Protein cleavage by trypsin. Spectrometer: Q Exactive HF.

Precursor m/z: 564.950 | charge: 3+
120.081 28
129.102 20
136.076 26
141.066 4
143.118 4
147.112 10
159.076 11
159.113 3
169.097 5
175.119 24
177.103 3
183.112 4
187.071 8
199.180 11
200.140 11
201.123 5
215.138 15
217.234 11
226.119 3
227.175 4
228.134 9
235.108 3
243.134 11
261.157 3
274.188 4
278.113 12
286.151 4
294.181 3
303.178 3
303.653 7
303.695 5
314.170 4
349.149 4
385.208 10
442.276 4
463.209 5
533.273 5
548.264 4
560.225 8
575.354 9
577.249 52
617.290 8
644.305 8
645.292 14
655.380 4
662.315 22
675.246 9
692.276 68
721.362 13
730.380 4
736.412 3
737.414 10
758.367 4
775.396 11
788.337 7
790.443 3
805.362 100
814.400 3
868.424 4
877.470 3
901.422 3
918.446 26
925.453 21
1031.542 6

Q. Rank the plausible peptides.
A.
1. IEAAYNLLLDNC(+57.02)QR 0.99

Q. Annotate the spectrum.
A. 136.076 -> imm Y, 175.119 -> y1, 199.180 -> int LL-CO, 200.140 -> int NL-CO, 215.138 -> a2, 227.175 -> int LL, 228.134 -> int NL, 235.108 -> int AY, 243.134 -> b2, 278.113 -> int YN, 286.151 -> y2-NH3, 303.178 -> y2, 314.170 -> b3, 349.149 -> int AYN, 385.208 -> b4, 463.209 -> y3, 560.225 -> y4-NH3, 577.249 -> y4, 644.305 -> b6-H2O, 645.292 -> b6-NH3, 662.315 -> b6, 675.246 -> y5-NH3, 692.276 -> y5, 758.367 -> b7-NH3, 775.396 -> b7, 788.337 -> y6-NH3, 805.362 -> y6, 901.422 -> y7-NH3, 918.446 -> y7

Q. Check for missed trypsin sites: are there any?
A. It has none.

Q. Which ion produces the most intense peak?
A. The peak at m/z 805.362 belongs to y6, i.e. the last 6 residues (LDNCQR), charge 1+.